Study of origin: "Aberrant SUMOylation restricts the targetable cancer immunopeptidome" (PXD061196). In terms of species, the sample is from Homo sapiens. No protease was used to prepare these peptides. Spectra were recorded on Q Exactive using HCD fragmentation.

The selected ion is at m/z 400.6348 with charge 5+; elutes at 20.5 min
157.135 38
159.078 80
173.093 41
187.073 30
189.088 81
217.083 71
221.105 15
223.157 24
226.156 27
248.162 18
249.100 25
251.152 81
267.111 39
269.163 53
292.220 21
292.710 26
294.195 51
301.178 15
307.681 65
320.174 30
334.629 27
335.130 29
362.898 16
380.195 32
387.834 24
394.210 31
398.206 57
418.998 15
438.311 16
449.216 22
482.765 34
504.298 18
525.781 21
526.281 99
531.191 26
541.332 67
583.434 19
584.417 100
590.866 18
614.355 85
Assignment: ALRYPM[+15.9949]AVGLNKGHKVTK
Probability correct: 0.90
PTMs: oxidation on M6; Molecular formula: C89H151N27O23S; Calculated monoisotopic mass: 1998.1197 Da; Precursor mass error: +9.0 ppm; Explained intensity: 12%; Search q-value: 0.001; Neutral mass: 1998.138 Da
Assignments:
248.162	y2
541.332	y10++
590.866	y11++
504.298	b4
301.178	b5++
157.135	a2
387.834	parent-CH4SO^5